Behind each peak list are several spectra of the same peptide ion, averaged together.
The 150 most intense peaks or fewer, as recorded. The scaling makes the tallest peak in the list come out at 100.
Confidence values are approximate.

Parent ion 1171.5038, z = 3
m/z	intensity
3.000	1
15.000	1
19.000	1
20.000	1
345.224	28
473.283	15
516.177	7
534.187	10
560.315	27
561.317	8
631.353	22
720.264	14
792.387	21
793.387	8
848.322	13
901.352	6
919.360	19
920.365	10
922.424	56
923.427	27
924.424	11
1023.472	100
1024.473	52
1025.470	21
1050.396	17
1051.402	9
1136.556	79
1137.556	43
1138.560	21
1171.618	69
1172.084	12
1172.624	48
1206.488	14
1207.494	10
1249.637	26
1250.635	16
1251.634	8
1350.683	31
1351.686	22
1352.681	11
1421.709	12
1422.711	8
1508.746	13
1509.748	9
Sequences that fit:
#1 GSMEEWQAMGVMN[+0.9840]YEMESATLLTMC[+57.0215]ASQGLR, 0.99
Mods: deamidation on N13 and carbamidomethylation on C25; Chemical formula: C145H230N38O51S6; Theoretical neutral mass: 3511.4896 Da; Explained intensity: 83%; Backbone bonds with an ion: 17 of 30; From protein: Uridine phosphorylase (udp, P12758); Residues: 182-212; Species: Escherichia coli; Residues the ladder does not order: G1-E5, G10-V11, M12-E17, M24-C25, G29-R31
Fragment ions: {"1023.47": "y9", "1136.56": "y10", "922.42": "y8", "1024.47": "y9 iso1", "1137.56": "y10 iso1", "1350.68": "y12", "345.22": "y3", "560.32": "y5", "923.43": "y8 iso1", "1249.64": "y11", "1351.69": "y12 iso1", "631.35": "y6", "1025.47": "y9 iso2", "1138.56": "y10 iso2", "919.36": "b8", "1050.40": "b9", "1250.64": "y11 iso1", "473.28": "y4", "1206.49": "b11", "720.26": "b6", "1508.75": "y14", "848.32": "b7", "1421.71": "y13", "1352.68": "y12 iso2", "924.42": "y8 iso2", "1207.49": "b11 iso1", "534.19": "b5", "920.37": "b8 iso1", "1509.75": "y14 iso1", "1051.40": "b9 iso1", "1422.71": "y13 iso1", "561.32": "y5 iso1", "1251.63": "y11 iso2", "516.18": "b5-18", "901.35": "b8-18"}

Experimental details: Organism: Escherichia coli. Acquired with HCD fragmentation.